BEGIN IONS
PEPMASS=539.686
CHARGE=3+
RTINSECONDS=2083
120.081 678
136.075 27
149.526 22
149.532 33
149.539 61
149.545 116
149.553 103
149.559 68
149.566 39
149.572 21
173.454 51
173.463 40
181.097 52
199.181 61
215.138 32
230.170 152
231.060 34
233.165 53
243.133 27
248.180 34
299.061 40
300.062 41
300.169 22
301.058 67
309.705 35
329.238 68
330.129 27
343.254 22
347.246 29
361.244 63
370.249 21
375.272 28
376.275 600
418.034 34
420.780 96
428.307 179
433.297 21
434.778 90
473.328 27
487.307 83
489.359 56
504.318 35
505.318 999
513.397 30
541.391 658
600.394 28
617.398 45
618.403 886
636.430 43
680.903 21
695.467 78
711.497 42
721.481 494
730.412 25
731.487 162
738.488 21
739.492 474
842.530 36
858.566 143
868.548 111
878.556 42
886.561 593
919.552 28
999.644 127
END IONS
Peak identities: 376.275 = y1 +K[TMT6plex], 505.318 = y2 +E, 618.403 = y3 +L, 309.705 = y3^2, 731.487 = y4 +I, 878.556 = y5 +F, 329.238 = b1 +[TMT6plex]-V, 428.307 = b2 +V, 541.391 = b3 +L, 739.492 = b5 +PT, 886.561 = b6 +F, 999.644 = b7 +I, 487.307 = y2-H2O, 600.394 = y3-H2O, 721.481 = b5-H2O, 868.548 = b6-H2O, 513.397 = a3, 711.497 = a5, 858.566 = a6, 215.138 = internal LE-CO, 243.133 = internal LE, 120.081 = imm. F, 230.170 = whole tag
Top hit: [TMT6plex]-VVLPTFILEK[TMT6plex] (prob. 0.99)
Modified residues: a TMT 6/10/11-plex tag on the N-terminus and a TMT 6/10/11-plex tag on K10; Formula: C73[13C]8H135N13[15N]2O18; Theoretical neutral mass: 1616.0319 Da; Bonds covered: 8 of 9; Measured neutral mass: 1616.036 Da; Stretches of unproven order: P4-T5

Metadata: The specimen is from Homo sapiens. Sample details: material: sperm from semen; clinical group: normal. The enzyme used for digestion was trypsin. Measured on Orbitrap Fusion (HCD).